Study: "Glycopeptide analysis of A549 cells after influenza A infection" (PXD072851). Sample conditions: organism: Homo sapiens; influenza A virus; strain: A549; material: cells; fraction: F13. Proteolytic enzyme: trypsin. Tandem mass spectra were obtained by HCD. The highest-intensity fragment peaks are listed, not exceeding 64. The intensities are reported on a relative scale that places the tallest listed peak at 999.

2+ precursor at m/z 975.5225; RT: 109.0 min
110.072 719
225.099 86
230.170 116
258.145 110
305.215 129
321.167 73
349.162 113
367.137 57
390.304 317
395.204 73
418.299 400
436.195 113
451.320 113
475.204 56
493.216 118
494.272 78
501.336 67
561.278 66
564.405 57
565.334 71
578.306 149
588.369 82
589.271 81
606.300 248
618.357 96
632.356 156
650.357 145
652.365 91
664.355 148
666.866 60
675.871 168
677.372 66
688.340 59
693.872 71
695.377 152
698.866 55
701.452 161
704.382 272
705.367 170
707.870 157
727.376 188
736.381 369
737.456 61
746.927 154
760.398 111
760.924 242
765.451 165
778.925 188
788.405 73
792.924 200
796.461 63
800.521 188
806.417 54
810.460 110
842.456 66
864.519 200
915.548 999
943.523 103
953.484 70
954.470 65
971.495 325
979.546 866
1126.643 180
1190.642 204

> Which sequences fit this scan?
[TMTpro]-IM[Oxidation]SLVDPNHSGLVTF
Chance of being right: 0.99

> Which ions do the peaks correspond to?
110.072 [immonium H] | 225.099 [int(HS)] | 258.145 [int(SGL)] | 305.215 [tag ion] | 349.162 [int(PNH)] | 390.304 [a1] | 395.204 [int(HSGL)] | 418.299 [b1] | 436.195 [int(PNHS)] | 493.216 [int(PNHSG)] | 501.336 [b2-64] | 565.334 [b2] | 588.369 [b3-64] | 606.300 [int(PNHSGL)] | 652.365 [b3] | 664.355 [b9(2+)] | 698.866 [b10-18(2+)] | 701.452 [b4-64] | 707.870 [b10(2+)] | 727.376 [b11-18(2+)] | 736.381 [b11(2+)] | 737.456 [a4] | 760.398 [y7] | 765.451 [b4] | 792.924 [b12(2+)] | 800.521 [b5-64] | 842.456 [b13(2+)] | 864.519 [b5] | 915.548 [b6-64] | 943.523 [precursor-64(2+)] | 953.484 [y9-18] | 954.470 [y9-17] | 971.495 [y9] | 979.546 [b6] | 1126.643 [b8-64] | 1190.642 [b8]